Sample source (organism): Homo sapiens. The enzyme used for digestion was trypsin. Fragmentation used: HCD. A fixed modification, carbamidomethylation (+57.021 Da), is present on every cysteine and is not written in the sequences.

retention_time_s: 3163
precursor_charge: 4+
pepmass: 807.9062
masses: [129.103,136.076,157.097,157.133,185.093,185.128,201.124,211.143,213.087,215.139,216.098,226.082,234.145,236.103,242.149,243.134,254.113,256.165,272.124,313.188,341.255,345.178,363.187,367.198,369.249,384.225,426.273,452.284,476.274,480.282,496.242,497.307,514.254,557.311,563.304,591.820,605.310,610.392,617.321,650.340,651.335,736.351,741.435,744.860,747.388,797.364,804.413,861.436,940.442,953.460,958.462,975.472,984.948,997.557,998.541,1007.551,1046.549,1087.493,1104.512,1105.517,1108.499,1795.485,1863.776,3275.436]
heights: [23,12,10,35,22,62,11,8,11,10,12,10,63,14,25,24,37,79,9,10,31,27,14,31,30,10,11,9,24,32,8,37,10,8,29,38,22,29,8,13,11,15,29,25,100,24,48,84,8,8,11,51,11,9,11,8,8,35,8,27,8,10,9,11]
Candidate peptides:
1. LAALQLMQQNASQLETPSSLENGGPSSLESK (prob. 99%)
PTMs: none
Chemical formula: C135H226N38O51S
Mass error: -0.7 ppm
Explained intensity: 77%
From protein: Clustered mitochondria protein homolog (CLUH, O75153)
Organism: Homo sapiens
Observed mass: 3227.596 Da
Assigned peaks: 234.145 y2, 363.187 y3, 476.274 y4, 563.304 y5, 650.340 y6, 747.388 y7, 804.413 y8, 861.436 y9, 975.472 y10, 1104.512 y11, 744.860 y15++, 185.128 b2, 256.165 b3, 369.249 b4, 497.307 b5, 610.392 b6, 741.435 b7, 997.557 b9, 129.103 y1-H2O, 345.178 y3-H2O, 958.462 y10-NH3, 1087.493 y11-NH3, 736.351 y15-NH3++, 480.282 b5-NH3, 157.133 a2, 341.255 a4, 157.097 int(PS-CO), 185.093 int(PS), 201.124 int(SL), 215.139 int(LE-CO), 216.098 int(SQ), 242.149 int(LQ), 243.134 int(LE), 254.113 int(PSS-H2O), 272.124 int(PSS), 313.188 int(ALQ), 384.225 int(AALQ), 426.273 int(ALQL), 514.254 int(PSSLE)